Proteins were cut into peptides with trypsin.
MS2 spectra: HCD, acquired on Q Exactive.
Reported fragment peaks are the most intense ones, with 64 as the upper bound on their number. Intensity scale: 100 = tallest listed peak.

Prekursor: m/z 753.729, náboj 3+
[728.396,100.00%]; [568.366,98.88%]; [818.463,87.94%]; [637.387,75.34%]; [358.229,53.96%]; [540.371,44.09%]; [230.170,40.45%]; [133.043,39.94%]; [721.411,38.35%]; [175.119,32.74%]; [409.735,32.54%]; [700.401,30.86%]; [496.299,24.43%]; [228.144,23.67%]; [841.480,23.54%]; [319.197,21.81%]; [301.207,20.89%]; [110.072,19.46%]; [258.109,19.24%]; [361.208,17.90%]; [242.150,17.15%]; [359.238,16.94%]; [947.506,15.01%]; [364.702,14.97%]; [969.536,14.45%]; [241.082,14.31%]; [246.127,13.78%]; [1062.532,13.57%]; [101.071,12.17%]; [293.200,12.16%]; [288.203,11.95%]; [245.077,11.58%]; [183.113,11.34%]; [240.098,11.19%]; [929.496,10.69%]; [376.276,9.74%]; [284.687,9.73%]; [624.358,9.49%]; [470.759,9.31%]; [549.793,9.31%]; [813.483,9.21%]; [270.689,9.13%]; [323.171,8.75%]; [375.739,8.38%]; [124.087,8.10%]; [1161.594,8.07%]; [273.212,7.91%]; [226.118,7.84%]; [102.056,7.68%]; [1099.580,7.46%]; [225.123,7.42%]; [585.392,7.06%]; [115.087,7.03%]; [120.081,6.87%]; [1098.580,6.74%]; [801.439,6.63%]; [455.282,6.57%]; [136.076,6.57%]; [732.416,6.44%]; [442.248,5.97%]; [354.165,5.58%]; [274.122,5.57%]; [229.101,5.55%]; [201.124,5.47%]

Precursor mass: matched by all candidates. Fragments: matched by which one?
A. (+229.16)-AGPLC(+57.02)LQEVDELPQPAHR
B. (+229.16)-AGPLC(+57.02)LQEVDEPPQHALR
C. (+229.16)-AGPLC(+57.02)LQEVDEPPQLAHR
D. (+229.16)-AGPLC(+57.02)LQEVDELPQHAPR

B, namely (+229.16)-AGPLC(+57.02)LQEVDEPPQHALR.

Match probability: 99%
Assigned peaks: 101.071: imm(Q), 102.056: imm(E), 110.072: imm(H), 133.043: imm(C(cam)), 175.119: y1, 226.118: int PQ, 230.170: whole tag, 240.098: int QE-H2O, 242.150: int LQ, 245.077: int DE, 246.127: int LC(+57.02)-CO, 258.109: int QE, 273.212: a1, 274.122: int LC(+57.02), 288.203: y2, 301.207: b1, 323.171: int PPQ, 358.229: b2, 359.238: y3, 361.208: y6²⁺, 409.735: y7²⁺, 455.282: b3, 496.299: y4, 540.371: a4, 568.366: b4, 624.358: y5, 700.401: a5, 721.411: y6, 728.396: b5, 801.439: y7-NH3, 813.483: a6, 818.463: y7, 841.480: b6, 929.496: y8-H2O, 947.506: y8, 969.536: b7, 1062.532: y9, 1098.580: b8, 1099.580: b8 13C, 1161.594: y10